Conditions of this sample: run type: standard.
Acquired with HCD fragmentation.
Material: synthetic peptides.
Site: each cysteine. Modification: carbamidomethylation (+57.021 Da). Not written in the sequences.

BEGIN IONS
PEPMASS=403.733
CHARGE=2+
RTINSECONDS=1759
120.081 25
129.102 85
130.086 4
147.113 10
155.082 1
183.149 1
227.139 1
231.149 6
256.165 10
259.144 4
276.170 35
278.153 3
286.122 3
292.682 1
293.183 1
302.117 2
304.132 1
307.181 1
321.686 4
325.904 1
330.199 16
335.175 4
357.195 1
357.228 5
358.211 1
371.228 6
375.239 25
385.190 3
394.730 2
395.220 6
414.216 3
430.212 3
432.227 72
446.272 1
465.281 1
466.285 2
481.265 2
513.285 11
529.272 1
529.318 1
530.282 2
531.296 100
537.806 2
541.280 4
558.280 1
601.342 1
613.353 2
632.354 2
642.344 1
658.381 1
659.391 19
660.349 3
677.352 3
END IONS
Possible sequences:
  FKVPGMK - 0.99
Modified residues: none; Calculated monoisotopic mass: 805.4520 Da; Explained intensity: 86%; Bond coverage: 6 of 6; Precursor neutral mass: 805.451 Da; Residues whose order the peaks leave open: none
Labelled peaks: 120.081 immonium F; 129.102 y1-H2O; 130.086 y1-NH3; 147.113 y1; 155.082 PG internal; 259.144 b2-NH3; 276.170 b2; 278.153 y2; 286.122 PGM internal; 321.686 y6-NH3 2+; 330.199 y6 2+; 335.175 y3; 357.228 b3-H2O; 358.211 b3-NH3; 375.239 b3; 385.190 VPGM internal; 394.730 p-H2O 2+; 395.220 p-NH3 2+; 414.216 y4-H2O; 432.227 y4; 529.318 b5; 531.296 y5; 632.354 a6; 642.344 b6-H2O; 659.391 y6; 660.349 b6